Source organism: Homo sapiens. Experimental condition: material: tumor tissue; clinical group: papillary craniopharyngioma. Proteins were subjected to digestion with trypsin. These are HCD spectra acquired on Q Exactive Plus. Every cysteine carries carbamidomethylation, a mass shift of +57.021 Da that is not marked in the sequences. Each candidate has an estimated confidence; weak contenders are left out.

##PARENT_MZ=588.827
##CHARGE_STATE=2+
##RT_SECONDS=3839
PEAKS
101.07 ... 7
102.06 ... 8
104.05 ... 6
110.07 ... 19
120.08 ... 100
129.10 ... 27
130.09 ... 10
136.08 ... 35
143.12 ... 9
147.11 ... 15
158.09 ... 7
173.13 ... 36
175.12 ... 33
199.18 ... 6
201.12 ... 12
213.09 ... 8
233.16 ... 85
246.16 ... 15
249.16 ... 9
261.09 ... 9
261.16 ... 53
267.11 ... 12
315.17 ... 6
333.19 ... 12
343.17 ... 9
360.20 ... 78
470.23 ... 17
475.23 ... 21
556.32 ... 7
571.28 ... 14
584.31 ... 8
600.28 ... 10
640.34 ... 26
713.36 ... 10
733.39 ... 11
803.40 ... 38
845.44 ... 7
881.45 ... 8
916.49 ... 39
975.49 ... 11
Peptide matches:
1. FLLYGLHEGK [almost certain]
Explained intensity: 57%
Cleavages seen: 5 of 9
Observed mass: 1175.639 Da
Residues whose order the peaks leave open: F1-L2, G5-L6, H7-G9
Peak annotations:
ion	m/z
y1	147.11
y4	470.23
y6	640.34
y7	803.40
y8	916.49
b2	261.16
y1-H2O	129.10
y1-NH3	130.09
y3-H2O	315.17
a2	233.16
HE internal	267.11
imm E	102.06
imm H	110.07
imm F	120.08
imm Y	136.08